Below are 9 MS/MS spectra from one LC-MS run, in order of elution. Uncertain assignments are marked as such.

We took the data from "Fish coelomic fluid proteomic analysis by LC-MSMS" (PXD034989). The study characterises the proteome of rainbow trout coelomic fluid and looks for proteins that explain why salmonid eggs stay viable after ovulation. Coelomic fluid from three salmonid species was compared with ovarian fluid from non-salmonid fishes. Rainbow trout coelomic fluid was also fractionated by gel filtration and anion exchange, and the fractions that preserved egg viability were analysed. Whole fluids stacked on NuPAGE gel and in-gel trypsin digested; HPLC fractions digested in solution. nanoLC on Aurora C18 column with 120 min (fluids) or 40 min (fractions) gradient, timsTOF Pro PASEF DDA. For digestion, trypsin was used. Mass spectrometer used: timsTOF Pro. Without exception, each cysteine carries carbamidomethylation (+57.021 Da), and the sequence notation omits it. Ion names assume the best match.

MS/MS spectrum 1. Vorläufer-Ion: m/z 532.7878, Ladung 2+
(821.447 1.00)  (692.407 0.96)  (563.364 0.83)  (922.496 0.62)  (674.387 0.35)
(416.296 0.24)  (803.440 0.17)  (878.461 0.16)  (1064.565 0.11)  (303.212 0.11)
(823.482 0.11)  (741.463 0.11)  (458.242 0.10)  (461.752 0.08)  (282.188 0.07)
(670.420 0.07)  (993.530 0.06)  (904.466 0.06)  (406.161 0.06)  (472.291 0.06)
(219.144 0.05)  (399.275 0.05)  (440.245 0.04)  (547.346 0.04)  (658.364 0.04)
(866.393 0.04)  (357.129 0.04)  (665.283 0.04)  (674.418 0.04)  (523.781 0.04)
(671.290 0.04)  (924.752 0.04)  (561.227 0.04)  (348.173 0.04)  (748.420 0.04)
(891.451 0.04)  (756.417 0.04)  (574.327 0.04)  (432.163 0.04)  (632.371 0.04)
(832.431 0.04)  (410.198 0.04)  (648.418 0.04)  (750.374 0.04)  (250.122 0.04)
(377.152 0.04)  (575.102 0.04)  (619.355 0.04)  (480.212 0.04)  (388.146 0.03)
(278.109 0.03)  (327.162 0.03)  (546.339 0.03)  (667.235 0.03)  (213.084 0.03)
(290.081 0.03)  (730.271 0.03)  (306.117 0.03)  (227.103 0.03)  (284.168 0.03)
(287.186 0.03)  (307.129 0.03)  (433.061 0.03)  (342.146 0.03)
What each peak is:
y2 +KR: 303.212
y3 +I: 416.296
y4 +F: 563.364
y4(2+): 282.188
y5 +E: 692.407
y6 +E: 821.447
y7 +T: 922.496
y7(2+): 461.752
y8 +A: 993.530
y4-NH3: 546.339
y6-H2O: 803.440
prec-H2O(2+): 523.781
prec: 1064.565
int EEF-H2O: 388.146
int EEF: 406.161
Possible identities:
#1 AATEEFIKR (confidence 70%)
#2 AATEEFLKR (confidence 25%)
The sequence fits with Ile and with Leu.

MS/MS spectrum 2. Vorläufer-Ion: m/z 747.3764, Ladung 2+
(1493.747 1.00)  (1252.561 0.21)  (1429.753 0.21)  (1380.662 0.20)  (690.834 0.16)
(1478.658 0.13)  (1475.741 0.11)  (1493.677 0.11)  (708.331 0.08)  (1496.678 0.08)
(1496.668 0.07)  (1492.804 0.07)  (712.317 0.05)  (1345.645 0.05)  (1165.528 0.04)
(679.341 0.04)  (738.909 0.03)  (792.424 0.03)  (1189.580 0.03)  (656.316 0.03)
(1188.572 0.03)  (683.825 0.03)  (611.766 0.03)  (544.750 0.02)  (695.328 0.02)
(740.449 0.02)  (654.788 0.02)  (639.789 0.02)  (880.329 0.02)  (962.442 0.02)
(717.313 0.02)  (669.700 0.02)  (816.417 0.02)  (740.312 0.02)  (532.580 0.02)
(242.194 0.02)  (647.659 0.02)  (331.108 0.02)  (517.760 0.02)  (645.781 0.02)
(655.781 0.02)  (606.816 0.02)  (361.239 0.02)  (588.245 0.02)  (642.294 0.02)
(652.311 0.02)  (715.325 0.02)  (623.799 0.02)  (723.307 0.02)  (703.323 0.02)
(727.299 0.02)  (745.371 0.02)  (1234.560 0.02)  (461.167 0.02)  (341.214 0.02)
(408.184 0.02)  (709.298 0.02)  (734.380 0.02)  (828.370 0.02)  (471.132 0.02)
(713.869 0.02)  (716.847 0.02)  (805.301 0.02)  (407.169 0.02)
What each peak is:
y3 +ITK: 361.239
y6 +M(ox)GN: 679.341
y7 +L: 792.424
y10 +DEE: 1165.528
y11 +S: 1252.561
y12 +K: 1380.662
y12(2+): 690.834
b8: 962.442
b11(2+) +GNI: 623.799
y11-CH4SO: 1188.572
y11-H2O: 1234.560
prec: 1493.747
y11-CH4SO isotope: 1189.580
Possible identities:
#1 IKSDEELM(ox)GNITK (confidence 99%)

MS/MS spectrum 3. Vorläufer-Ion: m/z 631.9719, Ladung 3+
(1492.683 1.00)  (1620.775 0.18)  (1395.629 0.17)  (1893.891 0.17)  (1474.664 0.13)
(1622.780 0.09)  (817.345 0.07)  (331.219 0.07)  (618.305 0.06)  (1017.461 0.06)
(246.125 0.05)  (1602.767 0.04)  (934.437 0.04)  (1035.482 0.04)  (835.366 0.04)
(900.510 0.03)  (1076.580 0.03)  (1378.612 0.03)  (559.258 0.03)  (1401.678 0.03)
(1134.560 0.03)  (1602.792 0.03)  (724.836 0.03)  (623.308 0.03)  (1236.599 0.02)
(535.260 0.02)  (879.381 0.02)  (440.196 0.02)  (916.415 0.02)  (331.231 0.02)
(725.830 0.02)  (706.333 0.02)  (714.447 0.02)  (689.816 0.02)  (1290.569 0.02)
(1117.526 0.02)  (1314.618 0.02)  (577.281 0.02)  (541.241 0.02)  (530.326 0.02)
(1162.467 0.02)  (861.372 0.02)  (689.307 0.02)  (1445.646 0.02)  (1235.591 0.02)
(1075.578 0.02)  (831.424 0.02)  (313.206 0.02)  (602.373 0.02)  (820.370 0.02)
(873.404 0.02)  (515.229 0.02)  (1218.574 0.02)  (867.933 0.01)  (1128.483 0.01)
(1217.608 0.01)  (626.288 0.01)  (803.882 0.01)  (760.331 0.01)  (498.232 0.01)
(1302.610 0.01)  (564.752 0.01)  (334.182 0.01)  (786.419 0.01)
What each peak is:
y2 +RR: 331.219
y4 +MD: 577.281
y5 +E: 706.333
y6 +E: 835.366
y7 +V: 934.437
y8 +T: 1035.482
y9 +V: 1134.560
y10 +T: 1235.591
y10(2+): 618.305
y11 +C: 1395.629
y12 +P: 1492.683
y12(3+): 498.232
y13 +K: 1620.775
b12(2+): 724.836
y2-H2O: 313.206
y5-NH3: 689.307
y7-H2O: 916.415
y8-H2O: 1017.461
y9-NH3: 1117.526
y10-H2O: 1217.608
y10-NH3: 1218.574
y11-NH3: 1378.612
y11-NH3(2+): 689.816
y12-H2O: 1474.664
y13-H2O: 1602.767
a2: 246.125
prec-NH3(3+): 626.288
prec: 1893.891
y10 isotope: 1236.599
Possible identities:
#1 CLKPCTVTVEEMDRR (confidence 99%)

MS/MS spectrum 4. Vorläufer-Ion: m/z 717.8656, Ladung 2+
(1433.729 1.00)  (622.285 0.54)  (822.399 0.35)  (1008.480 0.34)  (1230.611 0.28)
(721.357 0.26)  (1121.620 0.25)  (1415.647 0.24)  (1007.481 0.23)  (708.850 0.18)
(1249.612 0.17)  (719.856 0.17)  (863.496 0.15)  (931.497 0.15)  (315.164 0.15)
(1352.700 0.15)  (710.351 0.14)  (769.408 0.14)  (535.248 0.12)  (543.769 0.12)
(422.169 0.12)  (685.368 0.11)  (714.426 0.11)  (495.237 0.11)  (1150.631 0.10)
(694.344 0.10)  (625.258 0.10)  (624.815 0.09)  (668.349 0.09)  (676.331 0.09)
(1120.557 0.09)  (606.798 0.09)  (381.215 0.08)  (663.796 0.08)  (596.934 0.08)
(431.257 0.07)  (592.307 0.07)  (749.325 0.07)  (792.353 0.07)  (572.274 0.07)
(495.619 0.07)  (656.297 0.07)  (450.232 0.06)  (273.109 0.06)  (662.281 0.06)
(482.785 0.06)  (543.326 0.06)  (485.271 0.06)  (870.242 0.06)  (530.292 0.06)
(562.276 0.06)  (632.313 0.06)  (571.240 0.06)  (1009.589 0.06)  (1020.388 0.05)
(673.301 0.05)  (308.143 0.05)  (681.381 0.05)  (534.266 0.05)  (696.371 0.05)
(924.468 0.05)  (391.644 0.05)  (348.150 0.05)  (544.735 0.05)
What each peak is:
y3 +DCK: 422.169
y4 +I: 535.248
y5 +S: 622.285
y6 +V: 721.357
y7 +T: 822.399
y9 +GQ: 1007.481
y10 +L: 1120.557
y11(2+) +Q: 624.815
b3 +SVQ: 315.164
b5 +LG: 485.271
y9-H2O(2+): 495.237
y11-H2O: 1230.611
b7-H2O: 696.371
Possible identities:
#1 SVQLGQTVSIDCK (confidence 99%)

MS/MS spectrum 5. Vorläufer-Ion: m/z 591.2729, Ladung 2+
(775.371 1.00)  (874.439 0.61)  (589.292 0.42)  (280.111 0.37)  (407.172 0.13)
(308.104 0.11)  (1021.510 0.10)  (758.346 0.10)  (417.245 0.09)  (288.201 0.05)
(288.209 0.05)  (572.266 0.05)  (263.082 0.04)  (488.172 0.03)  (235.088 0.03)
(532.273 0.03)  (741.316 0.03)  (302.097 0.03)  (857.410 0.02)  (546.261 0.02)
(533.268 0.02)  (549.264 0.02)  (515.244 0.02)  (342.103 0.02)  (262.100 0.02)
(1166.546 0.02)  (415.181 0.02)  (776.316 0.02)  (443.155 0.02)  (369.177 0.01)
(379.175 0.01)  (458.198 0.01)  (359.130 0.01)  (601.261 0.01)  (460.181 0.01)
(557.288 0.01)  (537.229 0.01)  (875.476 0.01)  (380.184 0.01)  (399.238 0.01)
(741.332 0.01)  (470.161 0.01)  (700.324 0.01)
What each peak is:
y2 +LR: 288.201
y3 +E: 417.245
y4 +D: 532.273
y5 +G: 589.292
y6 +W: 775.371
y7 +V: 874.439
y8 +F: 1021.510
b2 +CF: 308.104
b3 +V: 407.172
y3-H2O: 399.238
y4-NH3: 515.244
y5-NH3: 572.266
y6-NH3: 758.346
y7-NH3: 857.410
a2: 280.111
a3: 379.175
int GDE: 302.097
int GDEL: 415.181
int VWGD: 458.198
Possible identities:
#1 CFVWGDELR (confidence 99%)

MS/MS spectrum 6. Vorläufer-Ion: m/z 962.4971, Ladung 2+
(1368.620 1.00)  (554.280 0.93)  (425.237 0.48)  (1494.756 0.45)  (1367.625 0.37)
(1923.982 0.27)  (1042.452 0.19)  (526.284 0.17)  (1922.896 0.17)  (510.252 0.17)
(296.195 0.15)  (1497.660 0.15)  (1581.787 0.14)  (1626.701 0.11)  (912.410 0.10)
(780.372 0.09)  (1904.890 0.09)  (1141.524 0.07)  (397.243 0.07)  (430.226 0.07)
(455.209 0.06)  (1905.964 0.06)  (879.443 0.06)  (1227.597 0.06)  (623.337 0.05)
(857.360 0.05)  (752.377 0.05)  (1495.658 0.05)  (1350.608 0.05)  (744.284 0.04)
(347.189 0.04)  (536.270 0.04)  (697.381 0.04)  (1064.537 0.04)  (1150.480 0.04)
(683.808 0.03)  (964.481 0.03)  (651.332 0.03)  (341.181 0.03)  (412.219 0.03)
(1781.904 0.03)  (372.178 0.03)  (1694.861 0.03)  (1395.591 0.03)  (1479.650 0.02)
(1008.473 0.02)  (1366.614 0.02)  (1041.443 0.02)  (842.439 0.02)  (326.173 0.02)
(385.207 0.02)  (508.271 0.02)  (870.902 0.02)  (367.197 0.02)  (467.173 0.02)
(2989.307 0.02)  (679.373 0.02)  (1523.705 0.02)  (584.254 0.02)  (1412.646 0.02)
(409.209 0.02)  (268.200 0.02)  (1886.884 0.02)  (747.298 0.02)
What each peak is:
y10: 1064.537
y11 +Y: 1227.597
y14 +PGL: 1494.756
y15 +S: 1581.787
y16 +L: 1694.861
y17 +S: 1781.904
b5: 430.226
b8 +PGL: 697.381
b5-H2O: 412.219
b8-H2O: 679.373
b9-H2O: 842.439
prec: 1923.982
Possible identities:
#1 AASLSPGLYTCTASNILGK (confidence 90%)

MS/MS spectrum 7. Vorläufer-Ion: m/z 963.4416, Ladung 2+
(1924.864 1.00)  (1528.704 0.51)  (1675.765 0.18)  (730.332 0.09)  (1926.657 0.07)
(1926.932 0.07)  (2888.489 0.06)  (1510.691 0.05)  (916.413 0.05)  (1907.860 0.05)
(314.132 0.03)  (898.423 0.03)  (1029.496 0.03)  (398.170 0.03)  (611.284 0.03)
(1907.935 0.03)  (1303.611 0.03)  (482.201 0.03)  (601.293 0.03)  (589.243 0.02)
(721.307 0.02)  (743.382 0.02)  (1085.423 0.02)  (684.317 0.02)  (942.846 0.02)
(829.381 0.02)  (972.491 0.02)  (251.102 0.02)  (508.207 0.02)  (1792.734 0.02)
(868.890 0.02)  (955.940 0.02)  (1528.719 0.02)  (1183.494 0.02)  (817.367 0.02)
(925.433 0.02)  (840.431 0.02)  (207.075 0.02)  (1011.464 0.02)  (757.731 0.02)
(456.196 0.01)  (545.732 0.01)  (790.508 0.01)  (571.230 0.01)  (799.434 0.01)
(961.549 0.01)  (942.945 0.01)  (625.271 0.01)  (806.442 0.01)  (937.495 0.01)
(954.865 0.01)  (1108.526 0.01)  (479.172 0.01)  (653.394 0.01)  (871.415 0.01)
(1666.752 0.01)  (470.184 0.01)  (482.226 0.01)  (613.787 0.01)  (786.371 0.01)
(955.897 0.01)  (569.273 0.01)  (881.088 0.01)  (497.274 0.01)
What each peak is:
y5: 601.293
y6 +E: 730.332
y7 +W: 916.413
y8 +L: 1029.496
y12: 1528.704
y13 +F: 1675.765
b2 +SY: 251.102
b3 +F: 398.170
y12-H2O: 1510.691
y13-H2O(2+): 829.381
int PES: 314.132
Possible identities:
#1 SYFPESWLWEEHTSK (confidence 90%)

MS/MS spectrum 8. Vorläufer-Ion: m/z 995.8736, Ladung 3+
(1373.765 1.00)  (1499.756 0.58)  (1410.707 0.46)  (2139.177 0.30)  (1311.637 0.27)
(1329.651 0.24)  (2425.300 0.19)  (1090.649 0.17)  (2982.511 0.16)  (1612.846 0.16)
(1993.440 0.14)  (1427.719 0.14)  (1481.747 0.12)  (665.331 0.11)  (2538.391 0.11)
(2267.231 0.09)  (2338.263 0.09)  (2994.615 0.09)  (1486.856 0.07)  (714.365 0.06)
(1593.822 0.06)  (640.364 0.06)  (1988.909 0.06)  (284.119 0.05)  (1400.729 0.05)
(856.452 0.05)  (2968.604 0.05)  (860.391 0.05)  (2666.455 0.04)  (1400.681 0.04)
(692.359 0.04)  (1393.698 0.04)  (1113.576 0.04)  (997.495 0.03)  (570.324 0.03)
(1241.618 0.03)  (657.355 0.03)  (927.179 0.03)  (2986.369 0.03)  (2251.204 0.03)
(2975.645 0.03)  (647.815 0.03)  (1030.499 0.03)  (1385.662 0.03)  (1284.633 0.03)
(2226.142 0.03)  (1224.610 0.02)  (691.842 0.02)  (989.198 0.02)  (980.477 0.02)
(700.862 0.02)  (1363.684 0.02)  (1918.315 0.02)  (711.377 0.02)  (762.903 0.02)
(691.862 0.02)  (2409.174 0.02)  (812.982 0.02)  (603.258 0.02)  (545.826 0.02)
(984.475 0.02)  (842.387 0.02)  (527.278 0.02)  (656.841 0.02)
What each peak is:
y10: 1090.649
y10(2+): 545.826
y13 +PGE: 1373.765
y14 +L: 1486.856
b5: 527.278
b6 +L: 640.364
b10: 1113.576
b12 +ES: 1329.651
b12(2+): 665.331
b14 +VA: 1499.756
b15 +L: 1612.846
b11-H2O: 1224.610
b12-H2O: 1311.637
b13-H2O: 1410.707
b14-H2O: 1481.747
Possible identities:
#1 EVQLGLKEESESVALPGEPATLTFTVLK (confidence 90%)

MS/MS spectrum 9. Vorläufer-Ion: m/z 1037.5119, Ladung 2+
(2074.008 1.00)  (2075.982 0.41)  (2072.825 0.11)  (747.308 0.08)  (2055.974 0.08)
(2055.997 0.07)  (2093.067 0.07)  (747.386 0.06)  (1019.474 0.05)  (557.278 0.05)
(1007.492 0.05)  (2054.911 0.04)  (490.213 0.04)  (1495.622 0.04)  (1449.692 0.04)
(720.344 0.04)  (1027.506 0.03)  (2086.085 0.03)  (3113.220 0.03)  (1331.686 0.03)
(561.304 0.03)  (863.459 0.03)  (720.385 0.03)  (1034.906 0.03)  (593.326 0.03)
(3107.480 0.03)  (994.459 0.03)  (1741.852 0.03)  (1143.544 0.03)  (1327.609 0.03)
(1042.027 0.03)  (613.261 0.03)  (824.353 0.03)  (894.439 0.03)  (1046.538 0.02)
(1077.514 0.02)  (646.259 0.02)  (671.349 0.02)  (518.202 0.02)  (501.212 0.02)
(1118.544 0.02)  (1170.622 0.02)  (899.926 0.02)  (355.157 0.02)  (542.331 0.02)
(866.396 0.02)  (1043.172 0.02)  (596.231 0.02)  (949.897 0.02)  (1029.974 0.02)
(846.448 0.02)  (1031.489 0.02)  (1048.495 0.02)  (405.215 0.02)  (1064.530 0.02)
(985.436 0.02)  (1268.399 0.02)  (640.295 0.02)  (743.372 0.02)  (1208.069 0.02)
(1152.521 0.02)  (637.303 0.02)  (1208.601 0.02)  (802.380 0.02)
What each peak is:
y7: 747.386
y8 +V: 846.448
y11 +QSF: 1208.601
b4: 405.215
b8: 866.396
b9 +Q: 994.459
b12 +SFV: 1327.609
b7-NH3: 720.344
Possible identities:
#1 YLGAFNAEQSFVGEVTDVK (confidence 90%)